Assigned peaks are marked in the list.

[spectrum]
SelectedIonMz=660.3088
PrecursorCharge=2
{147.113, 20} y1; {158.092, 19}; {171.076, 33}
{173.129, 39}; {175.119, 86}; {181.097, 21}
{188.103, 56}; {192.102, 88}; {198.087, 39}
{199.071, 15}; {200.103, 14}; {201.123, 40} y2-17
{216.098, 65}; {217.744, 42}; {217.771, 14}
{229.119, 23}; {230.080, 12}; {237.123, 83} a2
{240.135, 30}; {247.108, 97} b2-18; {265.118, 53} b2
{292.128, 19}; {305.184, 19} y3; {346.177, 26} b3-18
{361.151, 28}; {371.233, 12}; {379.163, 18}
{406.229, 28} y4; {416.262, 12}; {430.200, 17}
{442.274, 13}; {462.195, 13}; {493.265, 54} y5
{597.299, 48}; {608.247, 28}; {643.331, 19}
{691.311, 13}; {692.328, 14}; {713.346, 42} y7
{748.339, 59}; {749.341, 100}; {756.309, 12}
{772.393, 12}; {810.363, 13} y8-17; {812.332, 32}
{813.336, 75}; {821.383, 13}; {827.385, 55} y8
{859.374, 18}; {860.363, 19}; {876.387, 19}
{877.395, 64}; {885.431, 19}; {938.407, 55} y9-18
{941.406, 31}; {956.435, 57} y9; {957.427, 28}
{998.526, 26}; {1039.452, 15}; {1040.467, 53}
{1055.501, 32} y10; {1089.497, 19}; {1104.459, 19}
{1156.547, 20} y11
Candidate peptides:
1) YTVENGYSTSAK (99%)
PTMs: none
Chemical formula: C57H86N14O22
Explained intensity: 32%
Bond coverage: 9 of 11
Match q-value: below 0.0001
Protein match: DNA polymerase delta catalytic subunit (POLD1, P28340)
Protein's organism: Homo sapiens
Measured neutral mass: 1318.603 Da
Order not shown by the fragments: G6-Y7, S10-A11

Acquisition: The sample originates from Homo sapiens. The study tests a T2A self-cleaving peptide and a non-cleavable mutant as matched controls for TurboID proximity labeling, so that the protein of interest is present in both experimental and control setups. It is applied to find interactors of the glucocorticoid receptor and the SARS-CoV-2 nucleocapsid and NSP7 proteins in doxycycline-inducible human cells. Experimental condition: material: cells; extract: streptavidin pull-down of biotinylated proteins. Cleavage enzyme: trypsin. Instrument used: Q Exactive HF. Note that fragments of known charge are reported as if singly charged.